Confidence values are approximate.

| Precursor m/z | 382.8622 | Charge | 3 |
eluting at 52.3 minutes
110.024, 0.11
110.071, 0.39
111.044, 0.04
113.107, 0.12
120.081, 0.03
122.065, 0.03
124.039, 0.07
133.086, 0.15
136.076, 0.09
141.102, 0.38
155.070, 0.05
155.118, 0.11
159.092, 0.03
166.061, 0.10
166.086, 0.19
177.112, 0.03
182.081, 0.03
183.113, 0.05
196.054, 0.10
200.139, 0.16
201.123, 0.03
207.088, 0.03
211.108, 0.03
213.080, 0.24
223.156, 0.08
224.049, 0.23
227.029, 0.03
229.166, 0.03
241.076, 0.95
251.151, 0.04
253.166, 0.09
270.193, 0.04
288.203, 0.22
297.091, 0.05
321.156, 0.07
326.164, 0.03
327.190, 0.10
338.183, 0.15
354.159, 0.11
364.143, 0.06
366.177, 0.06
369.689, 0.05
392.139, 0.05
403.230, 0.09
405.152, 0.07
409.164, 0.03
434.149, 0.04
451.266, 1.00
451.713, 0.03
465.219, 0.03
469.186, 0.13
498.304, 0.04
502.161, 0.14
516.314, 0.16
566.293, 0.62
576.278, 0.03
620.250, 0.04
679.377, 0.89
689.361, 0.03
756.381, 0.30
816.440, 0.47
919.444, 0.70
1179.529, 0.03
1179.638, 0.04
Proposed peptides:
  NICHIDLRY | 99%
Mass error: -0.3 ppm
Intensity explained: 64%
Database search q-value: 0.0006
Protein match: Lysine-specific demethylase 2B (KDM2B, Q8NHM5)
Location: 1294-1302
Residues the ladder does not order: N1-I2
Fragment assignments:
y1	182.081
y2	338.183
y3	451.266
y4	566.293
y5	679.377
y6	816.440
y7	919.444
y2-17	321.156
y7-17(2+)	451.713
b2-17	211.108
a2	200.139
int CH-28	213.080
int HI-28	223.156
int CH	241.076
int HI	251.151
int LR	270.193
int ICH	354.159
int HID	366.177
int CHID	469.186
int IDLR	498.304
H immonium	110.071
Y immonium	136.076

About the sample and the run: In terms of species, the sample is from Homo sapiens. Sample conditions: material: lung tumor tissue; clinical group: non-small cell lung carcinoma; extract: MHC class I immunoprecipitation (W6/32), eluted peptides. Was there a digestion step? No, the peptides were measured without protease treatment. Instrument | orbitrap.